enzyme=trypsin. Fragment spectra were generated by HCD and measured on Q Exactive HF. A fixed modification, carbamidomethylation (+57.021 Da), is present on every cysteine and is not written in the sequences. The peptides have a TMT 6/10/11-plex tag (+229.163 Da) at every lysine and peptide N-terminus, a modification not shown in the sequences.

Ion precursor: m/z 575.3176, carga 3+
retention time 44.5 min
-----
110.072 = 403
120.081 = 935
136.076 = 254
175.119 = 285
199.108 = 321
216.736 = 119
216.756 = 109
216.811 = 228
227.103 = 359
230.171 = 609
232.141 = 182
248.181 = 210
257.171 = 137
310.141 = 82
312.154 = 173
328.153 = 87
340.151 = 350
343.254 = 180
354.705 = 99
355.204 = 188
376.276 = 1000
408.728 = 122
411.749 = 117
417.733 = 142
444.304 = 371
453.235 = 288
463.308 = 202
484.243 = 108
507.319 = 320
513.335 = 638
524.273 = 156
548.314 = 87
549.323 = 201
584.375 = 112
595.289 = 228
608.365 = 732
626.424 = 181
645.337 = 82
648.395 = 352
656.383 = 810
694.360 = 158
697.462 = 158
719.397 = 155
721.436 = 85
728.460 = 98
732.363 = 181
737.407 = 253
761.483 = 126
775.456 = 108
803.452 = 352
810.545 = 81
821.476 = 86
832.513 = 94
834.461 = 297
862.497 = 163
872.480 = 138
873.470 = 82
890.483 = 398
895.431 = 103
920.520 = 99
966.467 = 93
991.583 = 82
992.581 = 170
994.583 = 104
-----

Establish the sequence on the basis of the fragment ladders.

The precursor at m/z 575.3176 with charge 3+ has a neutral mass of 1722.931 Da.

y series (read from the C-terminus; start 19.018, water plus a proton):
y1 376.276: +357.258 = K(+229.16)
y2 507.319: +131.043 = M
y3 608.365: +101.046 = T
y4 737.407: +129.042 = E
y5 834.461: +97.054 = P
Difference between MH+ and the last y ion: 889.48 = residues left unassigned

b series, N-terminal residue first, counted from a proton (1.007):
b1 343.254: +342.247 = L/I with the terminal +229.16
b2 444.304: +101.050 = T
b4 656.383: +212.079 = a gap (could be D + P, in either order)
b5 803.452: +147.069 = F
b6 890.483: +87.031 = S

Reading, N- to C-terminus: LT[212.079]FSPETMK (unresolved stretches are given as masses). Each L may be isoleucine.

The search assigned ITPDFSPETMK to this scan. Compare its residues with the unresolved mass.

The gap of 212.079 is PD, calculated 212.080.
Its calculated mass is 1722.927 Da, and the precursor gives 1722.931.

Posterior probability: 99%
Annotation: immonium F (120.081) | int. TP (199.108) | int. PE (227.103) | cleaved tag (230.171) | int. PET-H2O (310.141) | int. PET (328.153) | b(1)+ (343.254) | y(1)+ (376.276) | y(5)-H2O++ (408.728) | y(5)++ (417.733) | b(2)+ (444.304) | y(2)+ (507.319) | y(3)+ (608.365) | b(4)+ (656.383) | y(4)-H2O+ (719.397) | y(4)+ (737.407) | a(5)+ (775.456) | b(5)+ (803.452) | y(5)+ (834.461) | b(6)-H2O+ (872.480) | b(6)+ (890.483)